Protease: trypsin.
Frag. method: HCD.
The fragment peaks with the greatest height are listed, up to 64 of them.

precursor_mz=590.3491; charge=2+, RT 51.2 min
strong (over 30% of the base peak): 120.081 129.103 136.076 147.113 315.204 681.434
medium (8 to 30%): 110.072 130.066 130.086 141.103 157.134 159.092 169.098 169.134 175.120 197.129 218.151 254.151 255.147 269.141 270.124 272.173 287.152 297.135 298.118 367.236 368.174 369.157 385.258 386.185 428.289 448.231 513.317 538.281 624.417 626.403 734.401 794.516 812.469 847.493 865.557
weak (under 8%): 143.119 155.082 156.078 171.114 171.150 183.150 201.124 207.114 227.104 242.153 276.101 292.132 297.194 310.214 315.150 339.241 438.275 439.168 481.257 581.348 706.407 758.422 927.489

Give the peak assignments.
y1-H2O 129.10; y1-NH3 130.09; internal-PA-CO 141.10; internal-IG-CO 143.12; y1 147.11; internal-GP 155.08; immonium W 159.09; internal-PA 169.10; internal-PV-CO 169.13; internal-IG 171.11; internal-PV 197.13; y2-NH3 201.12; y2 218.15; internal-AIG 242.15; internal-GPV 254.15; a2 287.15; b2-H2O 297.14; y3-H2O 297.19; b2-NH3 298.12; internal-PVL 310.21; b2 315.15; y3 315.20; internal-IGPV 367.24; b3-H2O 368.17; b3-NH3 369.16; b3 386.19; y4 428.29; b4-H2O 481.26; b5-H2O 538.28; precursor-H2O 2+ 581.35; y6 624.42; y7 681.43; b7-H2O 734.40; y8 794.52; b8-H2O 847.49; y9 865.56

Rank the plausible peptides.
QWAIGPVLPAK
Estimated probability: 0.99

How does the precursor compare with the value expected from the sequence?
Calculated m/z 590.3479 implies an error of +2.1 ppm.

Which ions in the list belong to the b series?
b2 and b3.

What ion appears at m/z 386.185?
m/z 386.185 corresponds to b3, i.e. the first 3 residues (QWA), charge 1+.

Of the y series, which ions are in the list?
y1, y2, y3, y4, y6, y7, y8 and y9.